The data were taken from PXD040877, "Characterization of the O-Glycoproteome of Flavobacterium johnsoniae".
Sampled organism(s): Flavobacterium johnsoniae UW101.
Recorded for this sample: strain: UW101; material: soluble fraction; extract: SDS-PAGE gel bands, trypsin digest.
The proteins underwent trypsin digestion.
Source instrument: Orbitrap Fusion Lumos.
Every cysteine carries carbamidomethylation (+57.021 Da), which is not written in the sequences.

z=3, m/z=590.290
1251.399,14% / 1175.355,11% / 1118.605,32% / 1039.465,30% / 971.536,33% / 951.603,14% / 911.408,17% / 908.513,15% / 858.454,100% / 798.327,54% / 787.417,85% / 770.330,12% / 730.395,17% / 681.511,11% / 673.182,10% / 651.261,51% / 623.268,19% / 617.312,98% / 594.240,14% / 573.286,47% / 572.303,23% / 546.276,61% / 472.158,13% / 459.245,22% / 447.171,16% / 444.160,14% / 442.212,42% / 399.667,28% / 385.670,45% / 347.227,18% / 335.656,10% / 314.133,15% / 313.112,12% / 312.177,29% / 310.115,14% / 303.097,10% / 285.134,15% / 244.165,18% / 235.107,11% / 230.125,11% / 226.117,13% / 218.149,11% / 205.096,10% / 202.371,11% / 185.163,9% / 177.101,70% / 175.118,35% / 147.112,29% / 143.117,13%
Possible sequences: {"GFDGHHFIAGLASHFR": "confident"}
PTMs: none; Formula: C82H113N25O20; Calculated monoisotopic mass: 1767.8594 Da; Bond coverage: 10 of 15; Protein: DNA polymerase III subunit gamma/tau (dnaX, A5FB95); Location: 264-279; Organism: Flavobacterium johnsoniae; Order taken from the database: G1-F2, D3-H6, H14-F15
Assignments: 175.118 (y1), 177.101 (a2), 205.096 (b2), 230.125 (y3++), 285.134 (HF internal), 310.115 (DGH internal), 399.667 (b7++), 447.171 (DGHH internal), 459.245 (y3), 546.276 (y4), 617.312 (y5), 623.268 (a6), 651.261 (b6), 730.395 (y6), 770.330 (a7), 787.417 (y7), 798.327 (b7), 858.454 (y8), 911.408 (b8), 971.536 (y9), 1039.465 (b10), 1118.605 (y10)